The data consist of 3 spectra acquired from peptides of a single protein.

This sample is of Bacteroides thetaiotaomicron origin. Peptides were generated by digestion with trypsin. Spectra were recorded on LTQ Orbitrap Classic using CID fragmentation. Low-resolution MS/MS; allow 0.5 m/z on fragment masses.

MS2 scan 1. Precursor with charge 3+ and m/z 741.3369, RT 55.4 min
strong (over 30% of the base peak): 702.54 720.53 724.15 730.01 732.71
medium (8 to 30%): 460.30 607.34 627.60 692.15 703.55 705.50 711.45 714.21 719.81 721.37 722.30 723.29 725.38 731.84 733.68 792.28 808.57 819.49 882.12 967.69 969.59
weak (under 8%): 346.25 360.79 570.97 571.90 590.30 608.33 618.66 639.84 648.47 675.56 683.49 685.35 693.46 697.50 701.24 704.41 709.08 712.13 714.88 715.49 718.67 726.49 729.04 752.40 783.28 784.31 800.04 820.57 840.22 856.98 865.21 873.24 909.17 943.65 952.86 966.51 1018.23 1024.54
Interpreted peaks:
m/z 346.25: y3 +GNR
m/z 460.30: y4 +N
m/z 607.34: y5 +M(+15.99)
m/z 720.53: y6 +L
m/z 819.49: y7 +V
m/z 966.51: y8 +F
m/z 648.47: y11++ +NTN
m/z 692.15: y12++ +S
m/z 792.28: y14++ +VT
m/z 909.17: y16++ +SF
m/z 702.54: b13++
m/z 808.57: b15++ +VL
m/z 882.12: b16++ +M(+15.99)
m/z 967.69: b18++ +NG
m/z 590.30: y5-NH3
m/z 711.45: a7
m/z 608.33: y5 iso1
m/z 820.57: y7 iso1
Shortlist: {"NGM(+15.99)SSFVTSNTNFVLM(+15.99)NGNR": "high"}

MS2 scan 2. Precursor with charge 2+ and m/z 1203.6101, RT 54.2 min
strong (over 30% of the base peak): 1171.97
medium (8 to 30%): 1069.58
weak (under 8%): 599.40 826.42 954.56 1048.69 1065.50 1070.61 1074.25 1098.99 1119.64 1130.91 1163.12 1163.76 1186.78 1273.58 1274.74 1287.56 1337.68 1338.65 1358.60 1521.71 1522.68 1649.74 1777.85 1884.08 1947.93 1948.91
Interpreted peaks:
m/z 1337.68: y12
m/z 826.42: b7
m/z 954.56: b8 +Q
m/z 1069.58: b9 +D
m/z 1287.56: b11 +M(+15.99)A
m/z 1358.60: b12 +A
m/z 1521.71: b13 +Y
m/z 1649.74: b14 +Q
m/z 1777.85: b15 +Q
m/z 1947.93: b17 +AV
m/z 1130.91: b20++ +QAL
m/z 1070.61: b9 iso1
m/z 1338.65: y12 iso1
m/z 1522.68: b13 iso1
m/z 1948.91: b17 iso1
Shortlist: {"LRAEEQVQDM(+15.99)AAYQQAVQALK": "high"}

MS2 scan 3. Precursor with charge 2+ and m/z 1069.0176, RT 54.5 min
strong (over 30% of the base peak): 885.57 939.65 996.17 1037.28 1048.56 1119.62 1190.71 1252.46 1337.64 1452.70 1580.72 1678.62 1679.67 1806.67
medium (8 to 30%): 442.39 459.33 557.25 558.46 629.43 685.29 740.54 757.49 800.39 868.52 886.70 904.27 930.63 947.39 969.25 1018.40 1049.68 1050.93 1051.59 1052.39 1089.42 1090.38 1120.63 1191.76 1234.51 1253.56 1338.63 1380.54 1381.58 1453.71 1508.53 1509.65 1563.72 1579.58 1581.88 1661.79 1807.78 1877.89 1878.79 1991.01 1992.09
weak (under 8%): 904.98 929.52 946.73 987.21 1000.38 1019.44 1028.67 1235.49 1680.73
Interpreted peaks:
m/z 459.33: y4
m/z 558.46: y5 +V
m/z 629.43: y6 +A
m/z 757.49: y7 +Q
m/z 885.57: y8 +Q
m/z 1048.56: y9 +Y
m/z 1119.62: y10 +A
m/z 1190.71: y11 +A
m/z 1337.64: y12 +M(+15.99)
m/z 1452.70: y13 +D
m/z 1580.72: y14 +Q
m/z 969.25: y17++ +EQV
m/z 557.25: b5
m/z 685.29: b6 +Q
m/z 800.39: b7 +D
m/z 947.39: b8 +M(+15.99)
m/z 1018.40: b9 +A
m/z 1089.42: b10 +A
m/z 1252.46: b11 +Y
m/z 1380.54: b12 +Q
m/z 1508.53: b13 +Q
m/z 1579.58: b14 +A
m/z 1678.62: b15 +V
m/z 1806.67: b16 +Q
m/z 1877.89: b17 +A
m/z 1991.01: b18 +L
m/z 868.52: y8-NH3
m/z 1563.72: y14-NH3
m/z 929.52: b8-H2O
m/z 1000.38: b9-H2O
m/z 1234.51: b11-H2O
m/z 1661.79: y15-H2O or b15-NH3
m/z 886.70: y8 iso1
m/z 1019.44: b9 iso1
m/z 1049.68: y9 iso1
m/z 1090.38: b10 iso1
m/z 1120.63: y10 iso1
m/z 1191.76: y11 iso1
m/z 1253.56: b11 iso1
m/z 1338.63: y12 iso1
m/z 1381.58: b12 iso1
m/z 1453.71: y13 iso1
m/z 1509.65: b13 iso1
m/z 1581.88: y14 iso1
m/z 1679.67: b15 iso1
m/z 1807.78: b16 iso1
m/z 1878.79: b17 iso1
m/z 1992.09: b18 iso1
Shortlist: {"AEEQVQDM(+15.99)AAYQQAVQALK": "high"}

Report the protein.
DUF4251 domain-containing protein (BatF92_14120, A0A0P0FC02).

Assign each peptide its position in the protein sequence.
LRAEEQVQDMAAYQQAVQALK (44-64), AEEQVQDMAAYQQAVQALK (46-64), NGMSSFVTSNTNFVLMNGNR (79-98).

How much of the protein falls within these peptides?
41 of 196 residues (21%).